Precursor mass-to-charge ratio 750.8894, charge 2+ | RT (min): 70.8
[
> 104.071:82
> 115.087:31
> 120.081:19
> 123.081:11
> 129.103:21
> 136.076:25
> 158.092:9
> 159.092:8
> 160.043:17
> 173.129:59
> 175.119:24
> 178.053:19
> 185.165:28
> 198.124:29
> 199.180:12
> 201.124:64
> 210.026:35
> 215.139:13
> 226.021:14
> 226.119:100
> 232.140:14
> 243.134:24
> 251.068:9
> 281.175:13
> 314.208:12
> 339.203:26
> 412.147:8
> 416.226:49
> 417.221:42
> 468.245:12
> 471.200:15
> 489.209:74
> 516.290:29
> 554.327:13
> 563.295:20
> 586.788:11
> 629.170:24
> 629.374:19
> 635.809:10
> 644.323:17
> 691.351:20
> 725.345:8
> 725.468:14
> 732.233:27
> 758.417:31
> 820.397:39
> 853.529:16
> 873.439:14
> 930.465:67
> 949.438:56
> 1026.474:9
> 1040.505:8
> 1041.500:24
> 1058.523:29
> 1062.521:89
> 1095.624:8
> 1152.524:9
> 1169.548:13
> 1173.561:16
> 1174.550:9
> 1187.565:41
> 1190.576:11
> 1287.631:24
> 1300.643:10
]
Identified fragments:
158.09 y1-NH3
173.13 a2
175.12 y1
201.12 b2
232.14 y2
314.21 b3
417.22 y4
516.29 y5
629.37 y6
725.35 b7-H2O
758.42 y7
873.44 y8
930.47 y9
1040.51 y10-H2O
1041.50 y10-NH3
1058.52 y10
1169.55 y11-H2O
1187.57 y11
1300.64 y12
Peptide call: SLIEQGDEIVANGR
Estimated confidence: 99%
Modified residues: none
Monoisotopic mass: 1499.7580 Da
Error: +4.2 ppm
Bond coverage: 11 of 13
Observed mass: 1499.764 Da
Residues whose order the peaks leave open: S1-L2, A11-N12

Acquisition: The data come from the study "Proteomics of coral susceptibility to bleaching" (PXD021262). Experimental condition: organism: Montipora capitata; material: coral tissue and skeletal matrix. Protease: trypsin. Fragmentation was carried out by HCD, with Q Exactive as the instrument.